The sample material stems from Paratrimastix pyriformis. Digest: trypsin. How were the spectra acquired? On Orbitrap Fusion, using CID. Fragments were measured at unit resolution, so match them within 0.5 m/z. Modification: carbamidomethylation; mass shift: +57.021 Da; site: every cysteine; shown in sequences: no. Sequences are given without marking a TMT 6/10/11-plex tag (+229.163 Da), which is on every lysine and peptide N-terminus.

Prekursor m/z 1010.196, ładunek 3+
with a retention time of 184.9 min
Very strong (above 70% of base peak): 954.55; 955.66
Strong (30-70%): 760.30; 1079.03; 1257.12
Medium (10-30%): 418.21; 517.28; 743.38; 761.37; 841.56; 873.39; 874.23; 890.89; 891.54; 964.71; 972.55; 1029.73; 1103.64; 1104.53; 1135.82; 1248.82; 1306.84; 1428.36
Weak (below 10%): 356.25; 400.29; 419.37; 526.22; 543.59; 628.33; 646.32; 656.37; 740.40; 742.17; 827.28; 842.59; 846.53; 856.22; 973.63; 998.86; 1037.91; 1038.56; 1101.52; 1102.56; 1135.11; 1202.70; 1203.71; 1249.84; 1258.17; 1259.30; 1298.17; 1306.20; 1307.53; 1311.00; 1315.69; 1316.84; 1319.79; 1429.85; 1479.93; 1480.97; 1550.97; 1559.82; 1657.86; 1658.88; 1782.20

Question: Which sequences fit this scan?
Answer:
1. ALELGGAIPEEGITEAFEVLNEVNER (confidence 0.99)

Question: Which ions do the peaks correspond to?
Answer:
400.29 y3-H2O
418.21 y3
419.37 y3 isotope
517.28 y4
628.33 y5-H2O
646.32 y5
656.37 b4
740.40 b13++
743.38 y6-NH3
760.30 y6
761.37 y6 isotope
841.56 b7
842.59 b7 isotope
846.53 b15-H2O++
873.39 y7
874.23 y7 isotope
890.89 b16++
954.55 b8
964.71 b17++
972.55 y8
973.63 y8 isotope
1037.91 y18++
1079.03 b19++
1101.52 y9
1102.56 y9 isotope
1135.11 b20++
1248.82 y10
1249.84 y10 isotope
1257.12 b22++
1306.20 b23++
1319.79 y11
1479.93 b13
1480.97 b13 isotope